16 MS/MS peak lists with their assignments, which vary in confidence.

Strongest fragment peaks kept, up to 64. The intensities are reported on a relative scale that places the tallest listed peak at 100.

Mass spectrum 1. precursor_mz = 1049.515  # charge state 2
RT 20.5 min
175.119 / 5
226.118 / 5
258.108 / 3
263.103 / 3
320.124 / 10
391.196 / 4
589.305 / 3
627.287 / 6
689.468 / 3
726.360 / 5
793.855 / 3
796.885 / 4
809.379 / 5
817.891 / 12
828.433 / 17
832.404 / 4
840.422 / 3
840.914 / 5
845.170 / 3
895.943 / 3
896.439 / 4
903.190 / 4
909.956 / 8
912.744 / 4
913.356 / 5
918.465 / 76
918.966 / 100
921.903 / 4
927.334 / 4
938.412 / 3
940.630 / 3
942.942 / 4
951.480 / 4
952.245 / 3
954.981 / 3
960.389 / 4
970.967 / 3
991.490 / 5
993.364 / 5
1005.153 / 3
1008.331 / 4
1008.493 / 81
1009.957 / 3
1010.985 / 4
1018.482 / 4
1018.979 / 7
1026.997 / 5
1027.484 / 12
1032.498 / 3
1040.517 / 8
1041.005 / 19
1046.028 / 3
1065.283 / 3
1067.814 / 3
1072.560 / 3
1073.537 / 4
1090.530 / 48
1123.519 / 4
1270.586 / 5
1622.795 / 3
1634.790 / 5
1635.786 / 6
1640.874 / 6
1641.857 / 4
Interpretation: FDGVPQR[+28.0313]FDGPQHQQASR [85%]
Mods: dimethylation on R7
Intensity explained: 67%
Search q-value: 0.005
Protein's organism: Homo sapiens
Order not shown by the fragments: F1-D2, P5-R7, P11-Q12, Q14-S17
Peak labels: 175.119: y1; 226.118: internal-PQ; 263.103: b2; 320.124: b3; 589.305: y5; 726.360: y6; 828.433: b7; 840.422: y14^2+; 909.956: y16-NH3^2+; 918.465: y16^2+; 918.966: y16^2+ isotope; 951.480: y8; 1008.493: y9; 1040.517: precursor-H2O^2+; 1041.005: precursor-NH3^2+; 1090.530: b9; 1123.519: y10; 1270.586: y11

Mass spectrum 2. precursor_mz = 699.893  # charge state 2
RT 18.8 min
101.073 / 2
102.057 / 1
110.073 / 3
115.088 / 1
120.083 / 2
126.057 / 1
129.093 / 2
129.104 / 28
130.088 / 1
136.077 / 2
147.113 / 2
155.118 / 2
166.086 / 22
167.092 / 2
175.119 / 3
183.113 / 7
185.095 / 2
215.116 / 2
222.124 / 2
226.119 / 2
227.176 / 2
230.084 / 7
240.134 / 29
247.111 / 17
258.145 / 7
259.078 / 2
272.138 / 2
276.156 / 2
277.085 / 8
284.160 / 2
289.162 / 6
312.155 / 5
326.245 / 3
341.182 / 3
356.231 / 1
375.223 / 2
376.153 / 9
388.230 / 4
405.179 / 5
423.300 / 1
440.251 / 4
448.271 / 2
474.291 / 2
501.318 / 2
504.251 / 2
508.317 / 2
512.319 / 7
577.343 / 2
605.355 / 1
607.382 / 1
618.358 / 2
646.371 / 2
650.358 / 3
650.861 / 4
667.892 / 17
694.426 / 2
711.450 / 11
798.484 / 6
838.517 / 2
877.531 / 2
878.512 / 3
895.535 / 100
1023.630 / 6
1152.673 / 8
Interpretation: unassigned

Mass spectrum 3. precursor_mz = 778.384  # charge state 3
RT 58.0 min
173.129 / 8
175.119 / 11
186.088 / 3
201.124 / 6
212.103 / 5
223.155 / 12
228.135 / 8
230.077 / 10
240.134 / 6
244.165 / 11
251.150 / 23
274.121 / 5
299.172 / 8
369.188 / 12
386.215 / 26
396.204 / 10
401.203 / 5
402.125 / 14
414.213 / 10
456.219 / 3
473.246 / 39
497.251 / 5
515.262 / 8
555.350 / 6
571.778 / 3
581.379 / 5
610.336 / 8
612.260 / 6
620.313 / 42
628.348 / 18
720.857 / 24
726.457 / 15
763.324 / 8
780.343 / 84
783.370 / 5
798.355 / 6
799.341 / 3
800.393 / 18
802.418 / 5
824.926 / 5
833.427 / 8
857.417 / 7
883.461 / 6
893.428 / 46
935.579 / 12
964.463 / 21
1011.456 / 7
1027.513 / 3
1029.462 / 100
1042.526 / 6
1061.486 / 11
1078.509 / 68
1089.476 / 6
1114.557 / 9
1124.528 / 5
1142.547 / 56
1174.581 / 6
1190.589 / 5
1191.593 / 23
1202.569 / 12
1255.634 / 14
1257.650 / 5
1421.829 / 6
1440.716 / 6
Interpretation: HLYTLD[+57.0215]GGDIINALC[+57.0215]FSPNR [55%]; or HLYTLDGGD[+57.0215]IINALC[+57.0215]FSPNR [20%]
Peak labels (first sequence): 175.119: y1; 186.088: internal-NA; 212.103: internal-PN; 223.155: a2; 228.135: internal-IN; 230.077: internal-D[+57.0215]G; 251.150: b2; 274.121: internal-LC[+57.0215]; 299.172: internal-INA; 369.188: y3-NH3; 386.215: y3; 396.204: b3-H2O; 402.125: internal-D[+57.0215]GGD; 414.213: b3; 456.219: y4-NH3; 473.246: y4; 497.251: b4-H2O; 515.262: b4; 571.778: b10^2+; 610.336: b5-H2O; 620.313: y5; 628.348: b5; 720.857: b13^2+; 763.324: y6-NH3; 780.343: y6; 800.393: b6; 857.417: b7; 893.428: y7; 964.463: y8; 1011.456: b9-H2O; 1029.462: b9; 1061.486: y9-NH3; 1078.509: y9; 1114.557: a10; 1124.528: b10-H2O; 1142.547: b10; 1191.593: y10; 1255.634: b11; 1440.716: b13

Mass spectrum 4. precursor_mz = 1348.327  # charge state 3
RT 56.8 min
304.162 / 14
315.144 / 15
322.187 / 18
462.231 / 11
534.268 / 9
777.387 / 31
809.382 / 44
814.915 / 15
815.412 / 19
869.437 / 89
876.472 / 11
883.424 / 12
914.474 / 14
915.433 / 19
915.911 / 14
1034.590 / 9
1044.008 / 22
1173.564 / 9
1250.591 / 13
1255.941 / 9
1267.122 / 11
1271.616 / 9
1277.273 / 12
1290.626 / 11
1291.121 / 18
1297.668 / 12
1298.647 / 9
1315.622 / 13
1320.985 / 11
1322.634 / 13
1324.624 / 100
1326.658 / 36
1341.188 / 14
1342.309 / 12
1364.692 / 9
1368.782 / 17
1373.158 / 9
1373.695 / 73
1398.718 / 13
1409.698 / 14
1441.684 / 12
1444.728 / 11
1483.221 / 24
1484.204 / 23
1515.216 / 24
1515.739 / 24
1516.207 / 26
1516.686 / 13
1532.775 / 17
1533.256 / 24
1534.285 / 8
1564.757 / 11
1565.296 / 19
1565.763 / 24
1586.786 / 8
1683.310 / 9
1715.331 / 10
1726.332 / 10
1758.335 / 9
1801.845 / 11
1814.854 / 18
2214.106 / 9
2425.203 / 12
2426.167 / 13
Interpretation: LVWQSS[+27.9949]SVVFHTGAGISTASGIPDFRGPHGVWTM[+15.9949]EER [15%]; or LVWQSSS[+27.9949]VVFHTGAGISTASGIPDFRGPHGVWTM[+15.9949]EER [15%]
Peak labels (first sequence): 304.162: y2; 777.387: y13-CH4SO^2+; 809.382: y13^2+; 883.424: y15-CH4SO^2+; 915.433: y15^2+; 1044.008: y18^2+; 1173.564: y21^2+; 1250.591: y11-CH4SO; 1290.626: y25-CH4SO^2+; 1291.121: y25-CH4SO^2+ isotope; 1298.647: b11; 1322.634: y25^2+; 1342.309: precursor-H2O^3+; 1373.158: y26^2+; 1441.684: y27^2+; 1483.221: y28-CH4SO^2+; 1515.216: y28^2+; 1564.757: y29^2+; 1683.310: y32-CH4SO^2+; 1715.331: y32^2+; 2214.106: b22; 2426.167: b24

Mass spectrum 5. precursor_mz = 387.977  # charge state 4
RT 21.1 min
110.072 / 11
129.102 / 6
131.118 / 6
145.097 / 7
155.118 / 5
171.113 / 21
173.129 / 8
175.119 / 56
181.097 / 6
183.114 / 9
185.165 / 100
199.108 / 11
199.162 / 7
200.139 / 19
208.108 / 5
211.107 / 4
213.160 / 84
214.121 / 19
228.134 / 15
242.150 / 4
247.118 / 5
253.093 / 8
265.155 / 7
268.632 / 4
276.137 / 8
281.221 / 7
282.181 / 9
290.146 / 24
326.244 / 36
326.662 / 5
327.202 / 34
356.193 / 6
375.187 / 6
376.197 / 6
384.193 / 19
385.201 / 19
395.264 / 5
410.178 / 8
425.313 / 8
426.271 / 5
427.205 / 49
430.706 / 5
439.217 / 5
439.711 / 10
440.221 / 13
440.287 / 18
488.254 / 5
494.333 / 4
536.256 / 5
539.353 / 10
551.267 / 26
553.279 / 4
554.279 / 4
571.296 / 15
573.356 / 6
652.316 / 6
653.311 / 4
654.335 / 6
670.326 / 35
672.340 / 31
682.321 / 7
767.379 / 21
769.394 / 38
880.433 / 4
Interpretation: unknown

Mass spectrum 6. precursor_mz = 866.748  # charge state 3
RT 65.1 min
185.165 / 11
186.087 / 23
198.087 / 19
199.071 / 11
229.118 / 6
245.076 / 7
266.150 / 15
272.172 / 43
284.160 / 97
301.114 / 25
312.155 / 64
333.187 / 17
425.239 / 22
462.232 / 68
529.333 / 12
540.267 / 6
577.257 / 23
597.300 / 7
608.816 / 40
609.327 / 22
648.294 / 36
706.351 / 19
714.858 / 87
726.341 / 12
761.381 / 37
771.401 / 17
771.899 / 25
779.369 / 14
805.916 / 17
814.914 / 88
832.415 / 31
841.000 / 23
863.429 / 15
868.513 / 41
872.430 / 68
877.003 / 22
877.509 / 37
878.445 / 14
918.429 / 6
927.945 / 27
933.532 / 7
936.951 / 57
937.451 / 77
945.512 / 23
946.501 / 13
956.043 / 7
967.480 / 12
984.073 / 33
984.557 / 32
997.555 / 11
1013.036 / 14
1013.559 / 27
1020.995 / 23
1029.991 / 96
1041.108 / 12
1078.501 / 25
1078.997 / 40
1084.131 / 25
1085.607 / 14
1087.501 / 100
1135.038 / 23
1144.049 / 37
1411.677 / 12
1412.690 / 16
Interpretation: D[-18.0106]TILDWEDSLPDRDLALADEASR [60%]; or DT[-18.0106]ILDWEDSLPDRDLALADEASR [25%]
Protein's organism: Homo sapiens
Peak labels (first sequence): 199.071: b2; 229.118: internal-LD; 245.076: internal-ED; 284.160: a3; 312.155: b3; 333.187: y3; 425.239: b4; 462.232: y4; 540.267: b5; 577.257: y5; 597.300: internal-PDRDL; 608.816: y11^2+; 648.294: y6; 706.351: y13-NH3^2+; 714.858: y13^2+; 726.341: b6; 761.381: y7; 771.401: y14^2+; 771.899: y14^2+ isotope; 805.916: y15-H2O^2+; 814.914: y15^2+; 832.415: y8; 863.429: y16-H2O^2+; 872.430: y16^2+; 927.945: y17-H2O^2+; 936.951: y17^2+; 937.451: y17^2+ isotope; 1020.995: y18-H2O^2+; 1029.991: y18^2+; 1078.501: y19-H2O^2+; 1078.997: y19-NH3^2+; 1087.501: y19^2+; 1135.038: y20-H2O^2+; 1144.049: y20^2+; 1411.677: y13-NH3; 1412.690: y13-NH3 isotope

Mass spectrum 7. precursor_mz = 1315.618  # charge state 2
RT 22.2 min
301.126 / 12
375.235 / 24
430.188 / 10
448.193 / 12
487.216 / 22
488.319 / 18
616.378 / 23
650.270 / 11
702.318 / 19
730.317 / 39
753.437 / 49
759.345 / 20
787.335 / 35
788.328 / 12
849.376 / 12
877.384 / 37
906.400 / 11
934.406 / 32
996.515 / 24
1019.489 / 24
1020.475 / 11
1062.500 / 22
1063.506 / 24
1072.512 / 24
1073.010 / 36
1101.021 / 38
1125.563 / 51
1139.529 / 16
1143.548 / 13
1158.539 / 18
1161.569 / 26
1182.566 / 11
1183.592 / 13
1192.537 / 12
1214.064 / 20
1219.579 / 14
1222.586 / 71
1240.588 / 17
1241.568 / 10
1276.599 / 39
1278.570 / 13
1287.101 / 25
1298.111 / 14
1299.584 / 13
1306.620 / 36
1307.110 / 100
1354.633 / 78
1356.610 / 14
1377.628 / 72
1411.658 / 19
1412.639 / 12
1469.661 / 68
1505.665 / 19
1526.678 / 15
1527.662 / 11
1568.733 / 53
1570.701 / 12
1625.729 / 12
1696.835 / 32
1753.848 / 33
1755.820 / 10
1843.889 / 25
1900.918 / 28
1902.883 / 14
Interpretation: unidentified

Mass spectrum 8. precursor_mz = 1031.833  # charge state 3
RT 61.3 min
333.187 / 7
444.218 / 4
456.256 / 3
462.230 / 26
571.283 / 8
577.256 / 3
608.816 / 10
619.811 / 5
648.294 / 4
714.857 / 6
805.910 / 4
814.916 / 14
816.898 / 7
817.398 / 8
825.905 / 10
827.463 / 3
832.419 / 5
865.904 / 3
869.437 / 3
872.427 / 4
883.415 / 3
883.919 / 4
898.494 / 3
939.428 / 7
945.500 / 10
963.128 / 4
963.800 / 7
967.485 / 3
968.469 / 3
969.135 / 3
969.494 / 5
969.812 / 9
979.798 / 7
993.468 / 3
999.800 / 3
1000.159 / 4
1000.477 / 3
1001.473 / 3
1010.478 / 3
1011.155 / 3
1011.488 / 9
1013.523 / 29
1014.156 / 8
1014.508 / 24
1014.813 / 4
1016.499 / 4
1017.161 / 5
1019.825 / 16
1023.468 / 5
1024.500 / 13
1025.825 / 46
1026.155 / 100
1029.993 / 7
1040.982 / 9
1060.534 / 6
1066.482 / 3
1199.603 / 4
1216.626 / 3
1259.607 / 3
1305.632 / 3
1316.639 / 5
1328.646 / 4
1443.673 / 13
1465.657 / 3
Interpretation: GELRDTILDWEDSLPDRDLALADEASR + a sodium ion in place of a proton (+21.982 Da) (site open) [90%]
Protein's organism: Homo sapiens
Peak labels: 333.187: y3; 444.218: y4-H2O; 456.256: b4; 462.230: y4; 571.283: b5; 577.256: y5; 608.816: y11^2+; 648.294: y6; 714.857: y13^2+; 805.910: y15-H2O^2+; 814.916: y15^2+; 832.419: y8; 883.415: y16^2+; 883.919: y16^2+ isotope; 898.494: b8; 939.428: b16^2+; 945.500: y9; 969.812: y25^3+; 1013.523: b9; 1025.825: precursor-H2O^3+; 1026.155: precursor-NH3^3+; 1040.982: y18^2+; 1060.534: y10; 1066.482: b18-NH3^2+; 1199.603: b10; 1216.626: y11; 1328.646: b11; 1465.657: b12

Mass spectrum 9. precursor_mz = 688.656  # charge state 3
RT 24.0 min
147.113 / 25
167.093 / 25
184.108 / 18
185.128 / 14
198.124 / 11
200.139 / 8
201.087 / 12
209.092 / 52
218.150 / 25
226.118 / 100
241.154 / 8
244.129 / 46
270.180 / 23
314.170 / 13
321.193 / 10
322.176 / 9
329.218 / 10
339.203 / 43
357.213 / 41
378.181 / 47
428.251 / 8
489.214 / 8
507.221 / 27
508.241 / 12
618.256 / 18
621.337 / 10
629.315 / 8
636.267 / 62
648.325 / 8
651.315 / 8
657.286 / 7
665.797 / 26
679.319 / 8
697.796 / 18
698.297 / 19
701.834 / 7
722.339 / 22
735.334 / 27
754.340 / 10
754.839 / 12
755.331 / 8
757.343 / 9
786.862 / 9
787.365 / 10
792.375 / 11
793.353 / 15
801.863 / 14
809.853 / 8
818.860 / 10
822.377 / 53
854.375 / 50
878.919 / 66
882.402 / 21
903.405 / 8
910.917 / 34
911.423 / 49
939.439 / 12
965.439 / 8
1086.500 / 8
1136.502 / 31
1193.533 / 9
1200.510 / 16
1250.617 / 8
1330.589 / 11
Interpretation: DKLAELH[+57.0215]GNM[+15.9949]FVEEC[+57.0215]AK [75%]
Peak labels: 147.113: y1; 185.128: internal-LA; 200.139: y2-H2O; 201.087: internal-AE; 218.150: y2; 226.118: b2-H2O; 244.129: b2; 314.170: internal-LAE; 329.218: a3; 339.203: b3-H2O; 357.213: b3; 378.181: y3; 428.251: b4; 489.214: y4-H2O; 507.221: y4; 618.256: y5-H2O; 636.267: y5; 665.797: y11-CH4SO^2+; 697.796: y11^2+; 698.297: y11^2+ isotope; 722.339: y12-CH4SO^2+; 735.334: y6; 754.340: y12^2+; 754.839: y12^2+ isotope; 786.862: y13-CH4SO^2+; 787.365: y13-CH4SO^2+ isotope; 809.853: y13-H2O^2+; 818.860: y13^2+; 822.377: y14-CH4SO^2+; 854.375: y14^2+; 878.919: y15-CH4SO^2+; 882.402: y7; 910.917: y15^2+; 911.423: y15^2+ isotope; 965.439: y8-CH4SO; 1136.502: y10-CH4SO; 1200.510: y10; 1330.589: y11-CH4SO

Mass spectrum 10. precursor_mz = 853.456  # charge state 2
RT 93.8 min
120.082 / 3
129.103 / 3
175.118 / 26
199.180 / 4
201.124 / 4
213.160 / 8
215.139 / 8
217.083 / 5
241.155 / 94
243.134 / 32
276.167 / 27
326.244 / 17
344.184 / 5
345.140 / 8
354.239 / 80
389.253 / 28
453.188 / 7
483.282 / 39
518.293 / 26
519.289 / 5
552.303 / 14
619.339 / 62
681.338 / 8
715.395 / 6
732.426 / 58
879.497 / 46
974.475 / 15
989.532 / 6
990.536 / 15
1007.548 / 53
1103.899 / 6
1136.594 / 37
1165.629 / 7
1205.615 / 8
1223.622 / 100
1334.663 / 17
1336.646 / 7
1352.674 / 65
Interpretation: [+27.9949]-VLLESEQFLTELTR [90%]
Mods: formylation on the N-terminus
Intensity explained: 96%
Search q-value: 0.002
Protein's organism: Homo sapiens
Order not shown by the fragments: V1-L2
Peak labels: 120.082: imm F; 175.118: y1; 213.160: a2; 215.139: internal-LT; 217.083: internal-ES; 241.155: b2; 243.134: internal-LE; 276.167: y2; 326.244: a3; 344.184: internal-LTE; 345.140: internal-SEQ; 354.239: b3; 389.253: y3; 483.282: b4; 518.293: y4; 552.303: b5-H2O; 619.339: y5; 681.338: b6-H2O; 715.395: y6-NH3; 732.426: y6; 879.497: y7; 974.475: b8; 989.532: y8-H2O; 990.536: y8-NH3; 1007.548: y8; 1136.594: y9; 1205.615: y10-H2O; 1223.622: y10; 1334.663: y11-H2O; 1352.674: y11

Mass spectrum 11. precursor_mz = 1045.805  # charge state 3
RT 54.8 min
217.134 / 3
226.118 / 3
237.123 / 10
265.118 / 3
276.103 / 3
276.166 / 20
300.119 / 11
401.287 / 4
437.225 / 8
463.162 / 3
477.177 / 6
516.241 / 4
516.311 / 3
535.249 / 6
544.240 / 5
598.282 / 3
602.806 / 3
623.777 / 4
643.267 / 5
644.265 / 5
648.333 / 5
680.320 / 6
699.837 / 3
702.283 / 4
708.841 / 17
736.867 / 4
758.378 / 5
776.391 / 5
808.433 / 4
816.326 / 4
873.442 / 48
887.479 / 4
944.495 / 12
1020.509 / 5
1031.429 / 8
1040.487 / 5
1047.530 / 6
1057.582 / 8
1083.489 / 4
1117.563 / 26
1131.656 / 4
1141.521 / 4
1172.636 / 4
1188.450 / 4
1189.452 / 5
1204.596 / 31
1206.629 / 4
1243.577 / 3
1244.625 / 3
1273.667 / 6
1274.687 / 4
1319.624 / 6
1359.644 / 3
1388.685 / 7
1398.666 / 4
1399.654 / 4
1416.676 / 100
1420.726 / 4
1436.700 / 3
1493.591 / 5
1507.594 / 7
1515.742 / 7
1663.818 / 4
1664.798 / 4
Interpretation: TC[+71.0371]NSPQNSTDSVSDIVPDSPFPGALGSDTR [40%]
Peak labels: 226.118: internal-PQ; 276.103: b2; 276.166: y2; 300.119: internal-PDS; 437.225: y9^2+; 477.177: b4; 535.249: y5; 544.240: internal-PDSPF; 602.806: y12^2+; 643.267: internal-PQNSTD; 648.333: y6; 699.837: y14-H2O^2+; 702.283: b6; 708.841: y14^2+; 758.378: y15^2+; 776.391: y8; 816.326: b7; 873.442: y9; 1020.509: y10; 1117.563: y11; 1188.450: b11-H2O; 1189.452: b11-NH3; 1204.596: y12; 1319.624: y13; 1398.666: y14-H2O; 1399.654: y14-NH3; 1416.676: y14; 1507.594: b14; 1515.742: y15

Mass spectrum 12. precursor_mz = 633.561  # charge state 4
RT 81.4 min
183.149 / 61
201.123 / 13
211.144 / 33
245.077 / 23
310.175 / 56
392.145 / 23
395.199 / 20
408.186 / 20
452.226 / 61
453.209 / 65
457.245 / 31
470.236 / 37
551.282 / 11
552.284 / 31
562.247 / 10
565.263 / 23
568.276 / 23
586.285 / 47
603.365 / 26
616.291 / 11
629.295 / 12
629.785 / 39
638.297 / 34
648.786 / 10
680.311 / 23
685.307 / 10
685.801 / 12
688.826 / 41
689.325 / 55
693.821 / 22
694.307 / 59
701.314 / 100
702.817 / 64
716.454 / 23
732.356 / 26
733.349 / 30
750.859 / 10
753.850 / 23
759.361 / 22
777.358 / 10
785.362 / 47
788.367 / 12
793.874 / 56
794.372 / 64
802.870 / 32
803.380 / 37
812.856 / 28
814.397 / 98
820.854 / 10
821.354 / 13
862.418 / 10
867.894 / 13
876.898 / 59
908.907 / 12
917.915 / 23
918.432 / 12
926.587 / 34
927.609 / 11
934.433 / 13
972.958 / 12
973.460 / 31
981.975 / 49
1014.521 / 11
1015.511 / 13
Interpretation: QGLNGVPILSEEELSLLDEFYK with a calcium ion in place of two protons (+37.947 Da) (unlocalised) [40%]
Peak labels: 310.175: y2; 392.145: internal-DEF; 452.226: b5-H2O; 453.209: b5-NH3; 457.245: y3; 470.236: b5; 568.276: y4-H2O; 586.285: y4; 701.314: y5; 814.397: y6; 867.894: y14-H2O^2+; 876.898: y14^2+; 972.958: y16-H2O^2+; 973.460: y16-NH3^2+; 981.975: y16^2+; 1014.521: y8

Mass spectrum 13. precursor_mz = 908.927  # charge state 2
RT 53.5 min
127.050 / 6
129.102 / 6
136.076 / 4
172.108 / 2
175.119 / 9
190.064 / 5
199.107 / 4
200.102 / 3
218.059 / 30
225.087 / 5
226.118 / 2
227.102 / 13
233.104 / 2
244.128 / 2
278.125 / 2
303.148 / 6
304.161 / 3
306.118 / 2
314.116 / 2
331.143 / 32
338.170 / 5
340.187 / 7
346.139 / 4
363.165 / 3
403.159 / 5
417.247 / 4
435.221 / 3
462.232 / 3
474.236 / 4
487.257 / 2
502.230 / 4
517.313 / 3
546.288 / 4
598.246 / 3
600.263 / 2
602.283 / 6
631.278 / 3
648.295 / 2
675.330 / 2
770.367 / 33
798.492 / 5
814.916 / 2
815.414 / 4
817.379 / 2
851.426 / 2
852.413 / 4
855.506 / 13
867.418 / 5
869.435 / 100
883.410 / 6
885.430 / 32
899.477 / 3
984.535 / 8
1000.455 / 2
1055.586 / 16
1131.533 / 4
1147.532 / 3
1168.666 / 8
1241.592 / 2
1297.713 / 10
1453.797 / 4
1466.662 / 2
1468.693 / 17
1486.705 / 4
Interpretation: C[+57.0215]GLP[+15.9949]EIFDPPEELER [40%]
Peak labels: 175.119: y1; 190.064: a2; 199.107: internal-PE-CO; 218.059: b2; 227.102: internal-PE; 303.148: a3; 304.161: y2; 331.143: b3; 417.247: y3; 435.221: y7^2+; 546.288: y4; 675.330: y5; 851.426: y7-H2O; 852.413: y7-NH3; 869.435: y7; 1131.533: y9; 1468.693: y12-H2O; 1486.705: y12

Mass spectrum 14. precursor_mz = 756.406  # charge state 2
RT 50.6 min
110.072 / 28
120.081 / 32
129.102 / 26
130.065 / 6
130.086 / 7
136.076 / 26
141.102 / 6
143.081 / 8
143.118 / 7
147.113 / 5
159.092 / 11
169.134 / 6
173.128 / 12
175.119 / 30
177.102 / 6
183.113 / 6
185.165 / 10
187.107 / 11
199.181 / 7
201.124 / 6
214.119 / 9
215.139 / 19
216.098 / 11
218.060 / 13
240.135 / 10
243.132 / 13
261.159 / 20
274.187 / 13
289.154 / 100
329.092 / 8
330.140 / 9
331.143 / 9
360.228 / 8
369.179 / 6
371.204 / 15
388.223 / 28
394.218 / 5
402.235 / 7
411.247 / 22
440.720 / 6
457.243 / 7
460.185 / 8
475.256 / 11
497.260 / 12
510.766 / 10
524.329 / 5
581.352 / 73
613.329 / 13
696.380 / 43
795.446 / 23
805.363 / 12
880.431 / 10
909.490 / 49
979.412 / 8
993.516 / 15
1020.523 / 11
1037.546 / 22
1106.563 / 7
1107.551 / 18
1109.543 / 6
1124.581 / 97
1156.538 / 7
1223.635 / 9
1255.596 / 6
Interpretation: [+27.9949]-FLVSQNVDGLHVR [90%]
Mods: formylation on the N-terminus
Intensity explained: 66%
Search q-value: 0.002
Protein's organism: Homo sapiens
Order not shown by the fragments: F1-L2
Peak labels: 110.072: imm H; 120.081: imm F; 175.119: y1; 187.107: internal-VS; 214.119: internal-NV; 216.098: internal-SQ; 261.159: a2; 274.187: y2; 289.154: b2; 330.140: internal-SQN; 360.228: a3; 388.223: b3; 394.218: y3-NH3; 411.247: y3; 457.243: b4-H2O; 475.256: b4; 510.766: y9-NH3^2+; 524.329: y4; 581.352: y5; 696.380: y6; 795.446: y7; 909.490: y8; 1020.523: y9-NH3; 1037.546: y9; 1106.563: y10-H2O; 1107.551: y10-NH3; 1124.581: y10; 1223.635: y11

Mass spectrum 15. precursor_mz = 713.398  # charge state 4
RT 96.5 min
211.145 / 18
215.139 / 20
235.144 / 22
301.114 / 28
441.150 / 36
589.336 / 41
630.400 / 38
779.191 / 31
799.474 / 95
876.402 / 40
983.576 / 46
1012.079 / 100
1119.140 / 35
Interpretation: NADLSITLGTSLQIRPSGNLPLATK[+114.0317]R [40%]
Peak labels: 211.145: internal-LP; 215.139: internal-IT; 301.114: b3; 589.336: y4; 799.474: y6; 983.576: y17^2+; 1012.079: y18^2+; 1119.140: y20^2+

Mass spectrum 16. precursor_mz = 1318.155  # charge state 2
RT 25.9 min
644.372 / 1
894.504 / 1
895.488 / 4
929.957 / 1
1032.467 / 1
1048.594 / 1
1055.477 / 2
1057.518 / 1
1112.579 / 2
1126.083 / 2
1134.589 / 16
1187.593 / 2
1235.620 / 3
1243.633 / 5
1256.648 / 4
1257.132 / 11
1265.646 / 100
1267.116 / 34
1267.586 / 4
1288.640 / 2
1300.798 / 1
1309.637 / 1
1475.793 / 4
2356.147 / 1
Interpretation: FDTTFESARPTQTH[+57.0215]MALVQLER [20%]; or FDTTFESARPTQTHM[+57.0215]ALVQLER [15%]
Peak labels (first sequence): 644.372: y5; 895.488: y15-H2O^2+; 1055.477: b9; 1235.620: y21-H2O^2+; 1309.637: precursor-NH3^2+; 2356.147: y20-NH3

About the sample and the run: Biological source: Homo sapiens. Sample details: strain: HEK293T; material: cells; treatment: paclitaxel (mitotic arrest); time: mitosis; medium: DMEM with 10% fetal bovine serum; extract: anti-FLAG immunoprecipitation, in-gel digest. The protease here was trypsin. For these measurements the instrument was Q Exactive HF and fragmentation was done by HCD.